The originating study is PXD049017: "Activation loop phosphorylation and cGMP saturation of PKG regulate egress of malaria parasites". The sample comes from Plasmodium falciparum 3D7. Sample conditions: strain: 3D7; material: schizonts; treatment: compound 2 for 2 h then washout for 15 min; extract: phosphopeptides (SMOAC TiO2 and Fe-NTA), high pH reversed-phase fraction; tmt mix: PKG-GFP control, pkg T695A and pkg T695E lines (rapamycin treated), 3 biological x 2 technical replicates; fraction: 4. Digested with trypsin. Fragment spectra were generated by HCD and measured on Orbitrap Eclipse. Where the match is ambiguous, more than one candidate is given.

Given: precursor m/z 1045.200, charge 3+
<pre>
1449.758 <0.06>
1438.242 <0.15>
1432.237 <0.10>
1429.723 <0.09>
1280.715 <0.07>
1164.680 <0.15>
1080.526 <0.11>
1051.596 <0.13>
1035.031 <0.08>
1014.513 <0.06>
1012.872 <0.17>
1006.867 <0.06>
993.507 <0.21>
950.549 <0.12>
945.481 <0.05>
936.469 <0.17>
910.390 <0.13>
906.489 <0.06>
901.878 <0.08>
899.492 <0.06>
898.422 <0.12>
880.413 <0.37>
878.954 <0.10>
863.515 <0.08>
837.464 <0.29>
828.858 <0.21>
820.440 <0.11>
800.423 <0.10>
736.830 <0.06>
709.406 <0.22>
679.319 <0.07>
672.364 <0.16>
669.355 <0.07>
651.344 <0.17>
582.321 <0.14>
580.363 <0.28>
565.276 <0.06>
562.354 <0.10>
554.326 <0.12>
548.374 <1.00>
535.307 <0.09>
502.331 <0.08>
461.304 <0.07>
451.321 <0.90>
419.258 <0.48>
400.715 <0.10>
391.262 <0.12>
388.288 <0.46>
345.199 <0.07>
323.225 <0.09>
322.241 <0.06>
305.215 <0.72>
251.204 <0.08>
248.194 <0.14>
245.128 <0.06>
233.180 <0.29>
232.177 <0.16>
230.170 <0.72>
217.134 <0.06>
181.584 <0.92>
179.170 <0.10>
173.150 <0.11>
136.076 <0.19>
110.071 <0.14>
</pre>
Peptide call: [TMTpro]-NYS[Phospho]NDISEK[TMTpro]DDLTIQEEK[TMTpro] (50%) or [TMTpro]-NYSNDIS[Phospho]EK[TMTpro]DDLTIQEEK[TMTpro] (45%)
Protein match: Uncharacterized protein (PF3D7_1127900, Q8II84)
Position in protein: 122-139
Species: Plasmodium falciparum
Fragment matches under the best match:
451.321 → y1
580.363 → y2
709.406 → y3
837.464 → y4
950.549 → y5
1051.596 → y6
1164.680 → y7
419.258 → b1
582.321 → b2
562.354 → y2-H2O
820.440 → y4-NH3
651.344 → b3-H3PO4
880.413 → b5-H3PO4
1080.526 → b7-H3PO4
878.954 → b10-H3PO4²⁺
936.469 → b11-H3PO4²⁺
391.262 → a1
554.326 → a2
136.076 → immonium Y
305.215 → tag ion